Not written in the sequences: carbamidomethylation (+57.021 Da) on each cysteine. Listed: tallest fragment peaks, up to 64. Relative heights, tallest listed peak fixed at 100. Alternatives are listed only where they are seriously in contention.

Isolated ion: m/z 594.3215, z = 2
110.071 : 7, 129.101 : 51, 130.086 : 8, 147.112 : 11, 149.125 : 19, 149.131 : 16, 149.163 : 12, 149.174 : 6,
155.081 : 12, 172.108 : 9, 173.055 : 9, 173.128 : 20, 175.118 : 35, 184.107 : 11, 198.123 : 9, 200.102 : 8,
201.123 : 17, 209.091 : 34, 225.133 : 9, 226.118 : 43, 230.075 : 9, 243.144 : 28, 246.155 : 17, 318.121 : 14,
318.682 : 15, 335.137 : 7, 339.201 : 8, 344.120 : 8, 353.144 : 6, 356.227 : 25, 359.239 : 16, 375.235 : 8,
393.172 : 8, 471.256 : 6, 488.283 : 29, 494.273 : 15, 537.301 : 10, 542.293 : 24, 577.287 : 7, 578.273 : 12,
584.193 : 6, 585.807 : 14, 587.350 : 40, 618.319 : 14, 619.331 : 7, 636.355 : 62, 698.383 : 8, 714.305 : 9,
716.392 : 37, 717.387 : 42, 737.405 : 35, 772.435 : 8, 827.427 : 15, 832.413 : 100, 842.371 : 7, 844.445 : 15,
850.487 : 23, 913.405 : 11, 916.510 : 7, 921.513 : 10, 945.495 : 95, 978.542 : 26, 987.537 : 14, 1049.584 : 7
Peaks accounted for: y_1 (175.118), y_3 (375.235), y_5 (618.319), y_6 (717.387), y_7 (832.413), y_8 (945.495), y_9^2 (537.301), b_2 (243.144), b_3 (356.227), b_4 (471.256), b_2-H2O (225.133), b_2-NH3 (226.118), b_3-NH3 (339.201), precursor-NH3^2 (585.807)
Peptide: NKIDVNEISR 99%
Modified residues: none
Molecular formula: C49H86N16O18
Theoretical neutral mass: 1186.6306 Da
Intensity explained: 36%
Backbone bonds with an ion: 7 of 9
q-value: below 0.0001
Source protein: AarF domain-containing protein kinase 1 (ADCK1, Q86TW2)
Residues: 287-296

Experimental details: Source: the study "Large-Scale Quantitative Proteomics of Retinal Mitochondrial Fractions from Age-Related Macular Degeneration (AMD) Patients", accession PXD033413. Biological source: Homo sapiens. Sample details: material: retinal pigment epithelium, organelle-enriched fraction; clinical group: early AMD (Minnesota Grading System stage 2). Digestion of the proteins employed trypsin. What were the spectra measured on? Orbitrap Fusion Lumos.